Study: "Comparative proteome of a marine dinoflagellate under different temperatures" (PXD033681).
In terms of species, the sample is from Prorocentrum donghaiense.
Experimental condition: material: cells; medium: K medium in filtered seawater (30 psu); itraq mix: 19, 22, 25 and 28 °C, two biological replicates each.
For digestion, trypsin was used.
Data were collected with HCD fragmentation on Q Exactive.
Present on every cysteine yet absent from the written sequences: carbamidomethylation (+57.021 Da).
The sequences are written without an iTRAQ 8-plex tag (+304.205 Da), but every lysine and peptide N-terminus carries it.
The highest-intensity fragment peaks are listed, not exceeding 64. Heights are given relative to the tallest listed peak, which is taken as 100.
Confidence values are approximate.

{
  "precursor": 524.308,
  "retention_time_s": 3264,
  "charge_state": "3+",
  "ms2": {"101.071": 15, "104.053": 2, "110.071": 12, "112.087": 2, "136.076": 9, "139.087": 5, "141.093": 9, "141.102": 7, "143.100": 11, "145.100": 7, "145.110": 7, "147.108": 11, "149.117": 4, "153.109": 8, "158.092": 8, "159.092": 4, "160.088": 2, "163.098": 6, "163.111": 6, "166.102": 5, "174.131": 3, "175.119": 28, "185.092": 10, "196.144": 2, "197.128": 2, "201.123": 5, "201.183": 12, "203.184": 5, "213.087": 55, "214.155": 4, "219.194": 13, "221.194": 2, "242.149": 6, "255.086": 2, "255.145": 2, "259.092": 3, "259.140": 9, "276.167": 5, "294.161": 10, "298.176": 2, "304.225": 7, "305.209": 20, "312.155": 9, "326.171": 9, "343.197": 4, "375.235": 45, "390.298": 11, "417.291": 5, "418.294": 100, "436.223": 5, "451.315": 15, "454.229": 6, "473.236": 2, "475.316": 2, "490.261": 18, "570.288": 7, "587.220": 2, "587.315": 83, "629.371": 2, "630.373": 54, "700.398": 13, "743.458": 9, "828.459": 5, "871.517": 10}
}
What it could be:
1. LPDLQIPDVTR (confident, 99%)
PTMs: only the fixed ones; Elemental formula: C63[13C]7H119N18[15N]O21; Bonds covered: 9 of 10; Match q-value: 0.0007; Precursor neutral mass: 1569.902 Da
Annotation: y1 at 175.119; y2 at 276.167; y3 at 375.235; y4 at 490.261; y5 at 587.315; y5++ at 294.161; y6 at 700.398; y7 at 828.459; b1 at 418.294; b3 at 630.373; b4 at 743.458; b5 at 871.517; y1-NH3 at 158.092; y2-NH3 at 259.140; y4-NH3 at 473.236; y5-NH3 at 570.288; a1 at 390.298; internal-PD-CO at 185.092; internal-VT at 201.123; internal-PD at 213.087; internal-LQ-CO at 214.155; internal-LQ at 242.149; internal-PDV at 312.155; internal-PDL at 326.171; internal-PDLQ at 454.229; imm(Q) at 101.071; imm(R-NH3) at 112.087